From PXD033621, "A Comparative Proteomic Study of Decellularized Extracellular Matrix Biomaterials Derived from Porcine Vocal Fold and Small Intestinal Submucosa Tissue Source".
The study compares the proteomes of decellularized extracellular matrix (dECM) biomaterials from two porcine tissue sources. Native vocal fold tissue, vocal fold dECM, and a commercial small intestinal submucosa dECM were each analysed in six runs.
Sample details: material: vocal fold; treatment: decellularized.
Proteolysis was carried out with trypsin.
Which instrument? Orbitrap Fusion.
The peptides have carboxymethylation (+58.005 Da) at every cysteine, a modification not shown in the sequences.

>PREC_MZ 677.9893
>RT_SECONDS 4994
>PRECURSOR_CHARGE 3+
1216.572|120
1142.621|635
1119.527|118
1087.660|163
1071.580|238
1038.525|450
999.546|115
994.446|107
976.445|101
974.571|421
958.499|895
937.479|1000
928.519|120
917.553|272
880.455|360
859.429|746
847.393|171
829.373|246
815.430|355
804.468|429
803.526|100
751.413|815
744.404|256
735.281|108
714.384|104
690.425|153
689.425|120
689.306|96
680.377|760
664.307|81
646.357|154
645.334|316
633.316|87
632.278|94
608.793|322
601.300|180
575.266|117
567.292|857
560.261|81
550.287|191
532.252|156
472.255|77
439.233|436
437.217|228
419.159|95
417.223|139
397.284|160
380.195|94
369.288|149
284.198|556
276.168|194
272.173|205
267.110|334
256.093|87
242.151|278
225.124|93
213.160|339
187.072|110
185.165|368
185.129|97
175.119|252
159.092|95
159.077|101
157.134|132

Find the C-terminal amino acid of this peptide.
It is arginine (R).

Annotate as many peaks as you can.
159.09	imm(W)
175.12	y1
225.12	b2-17
242.15	b2
276.17	y2
439.23	y3
567.29	y4
575.27	b4
632.28	b5
680.38	y5
689.31	b6
751.41	y6
829.37	b8-18
847.39	b8
880.46	y7
937.48	y8
976.45	b9-18
994.45	b9
1038.53	y9

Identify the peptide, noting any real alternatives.
  LQWM(ox)GGGTFTGEALQYTR 99%
Likely also present: LVAIVDVIDQNR, 2+, precursor 677.89. Ions: b2 213.16, b3 284.20, b4 397.28, y3 417.22, y4 532.25, y5 645.33, y6 744.40, y7 859.43, y8 958.50, y9 1071.58, y10 1142.62